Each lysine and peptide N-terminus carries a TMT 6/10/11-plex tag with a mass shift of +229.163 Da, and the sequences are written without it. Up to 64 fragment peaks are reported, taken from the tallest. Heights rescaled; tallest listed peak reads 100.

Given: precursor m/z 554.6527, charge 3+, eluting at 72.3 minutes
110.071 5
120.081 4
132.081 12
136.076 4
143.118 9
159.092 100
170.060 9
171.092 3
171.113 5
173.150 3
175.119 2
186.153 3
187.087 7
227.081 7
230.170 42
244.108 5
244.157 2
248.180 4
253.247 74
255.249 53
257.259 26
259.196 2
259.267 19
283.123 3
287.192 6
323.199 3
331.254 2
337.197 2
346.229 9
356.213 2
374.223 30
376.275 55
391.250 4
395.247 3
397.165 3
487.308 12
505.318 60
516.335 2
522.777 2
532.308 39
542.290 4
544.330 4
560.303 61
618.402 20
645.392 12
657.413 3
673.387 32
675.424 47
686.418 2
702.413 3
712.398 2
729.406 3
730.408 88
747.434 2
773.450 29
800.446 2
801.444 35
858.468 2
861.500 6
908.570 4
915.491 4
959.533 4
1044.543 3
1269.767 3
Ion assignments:
376.275 → y(1) +K
505.318 → y(2) +E
618.402 → y(3) +L
675.424 → y(4) +G
861.500 → y(5) +W
287.192 → b(1) +G
374.223 → b(2) +S
560.303 → b(3) +W
673.387 → b(4) +L
730.408 → b(5) +G
801.444 → b(6) +A
1044.543 → b(8) +WG
487.308 → y(2)-H2O
244.157 → y(2)-H2O(2+)
657.413 → y(4)-H2O
356.213 → b(2)-H2O
542.290 → b(3)-H2O
712.398 → b(5)-H2O
259.196 → a(1)
346.229 → a(2)
532.308 → a(3)
645.392 → a(4)
702.413 → a(5)
773.450 → a(6)
143.118 → LG-CO internal
171.113 → LG internal
244.108 → WG internal
159.092 → W immonium
230.170 → intact tag
Peptide: GSWLGAWGLEK, 0.99
Mods: only the fixed ones
Elemental formula: C73[13C]8H122N16[15N]2O19
Theoretical neutral mass: 1660.9343 Da
Cleavages seen: 10 of 10
Protein: Long chain acyl-CoA synthetase 8 (KIW84_053074, A0A9D4WRR2)
Location: 423-433
Observed mass: 1660.936 Da

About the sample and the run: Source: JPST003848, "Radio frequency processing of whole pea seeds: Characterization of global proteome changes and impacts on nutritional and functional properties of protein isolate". Material from Lathyrus oleraceus subsp. oleraceus was analysed. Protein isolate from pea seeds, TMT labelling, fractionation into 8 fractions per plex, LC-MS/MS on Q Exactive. Experimental condition: material: seed protein isolate. The sample was digested using trypsin. Acquired on Q Exactive.